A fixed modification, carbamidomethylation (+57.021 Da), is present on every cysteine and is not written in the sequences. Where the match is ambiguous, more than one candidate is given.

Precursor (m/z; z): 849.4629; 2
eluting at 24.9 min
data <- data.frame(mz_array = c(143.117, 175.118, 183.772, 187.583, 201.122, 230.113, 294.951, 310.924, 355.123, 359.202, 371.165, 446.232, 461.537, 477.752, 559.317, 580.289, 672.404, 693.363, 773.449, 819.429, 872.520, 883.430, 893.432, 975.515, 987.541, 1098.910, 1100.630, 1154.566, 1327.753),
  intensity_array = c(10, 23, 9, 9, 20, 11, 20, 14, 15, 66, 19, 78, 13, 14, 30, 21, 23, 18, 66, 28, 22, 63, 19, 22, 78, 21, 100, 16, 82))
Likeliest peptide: [+42.0106]-GAGGQGKLDVTILSPSR [0.55]; alternatively GAGGQGK[+42.0106]LDVTILSPSR [0.40]
Too few site-determining ions to place the modification firmly.
Protein: Filamin-B (FLNB, O75369)
Organism: Homo sapiens
Neutral mass: 1696.911 Da
Peak assignments for the leading candidate: 175.12 [y1 +R], 359.20 [y3 +PS], 446.23 [y4 +S], 559.32 [y5 +L], 672.40 [y6 +I], 773.45 [y7 +T], 872.52 [y8 +V], 987.54 [y9 +D], 1100.63 [y10 +L], 580.29 [b7-H2O], 693.36 [b8-H2O], 201.12 [int. VT]

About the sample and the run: Organism of origin: Homo sapiens. Sample conditions: run type: fraction series; strain: Jurkat; material: cell lysate; extract: ubiquitinated peptides (COFRADIC enrichment); method: Q Exactive. Digestion protease: trypsin. Fragmentation used: HCD.